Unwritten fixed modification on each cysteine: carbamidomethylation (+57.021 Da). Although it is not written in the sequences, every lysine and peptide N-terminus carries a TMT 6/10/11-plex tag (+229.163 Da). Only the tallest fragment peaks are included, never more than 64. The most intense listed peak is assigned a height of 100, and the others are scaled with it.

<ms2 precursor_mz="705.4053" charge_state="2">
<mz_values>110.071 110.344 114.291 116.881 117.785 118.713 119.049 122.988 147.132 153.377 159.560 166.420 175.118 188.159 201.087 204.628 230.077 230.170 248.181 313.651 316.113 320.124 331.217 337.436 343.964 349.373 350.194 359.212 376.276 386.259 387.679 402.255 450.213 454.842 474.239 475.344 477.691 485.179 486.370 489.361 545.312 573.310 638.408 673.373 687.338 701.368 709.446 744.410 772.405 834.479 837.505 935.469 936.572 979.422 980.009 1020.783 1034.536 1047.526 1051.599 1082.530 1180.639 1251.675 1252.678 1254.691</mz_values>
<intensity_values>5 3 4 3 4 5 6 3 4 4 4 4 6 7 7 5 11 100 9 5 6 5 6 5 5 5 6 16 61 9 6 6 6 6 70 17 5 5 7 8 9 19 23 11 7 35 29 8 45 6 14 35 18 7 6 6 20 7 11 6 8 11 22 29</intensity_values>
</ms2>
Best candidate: EDVQAYVK
How sure: 99%
Mods: only the fixed ones; Formula: C58[13C]8H106N12[15N]2O19; Monoisotopic mass: 1408.7968 Da; Explained intensity: 64%; Cleavages seen: 7 of 7; Neutral mass: 1408.796 Da; Order taken from the database: none
What each peak is: y(1) (376.276), y(2) (475.344), y(3) (638.408), y(4) (709.446), y(5) (837.505), y(6) (936.572), y(7) (1051.599), b(1) (359.212), b(2) (474.239), b(3) (573.310), b(4) (701.368), b(5) (772.405), b(6) (935.469), b(7) (1034.536), a(1) (331.217), a(3) (545.312), a(4) (673.373), a(5) (744.410), cleaved tag (230.170)

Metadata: Proteolysis was carried out with trypsin. The instrument in this experiment was Orbitrap Fusion Lumos.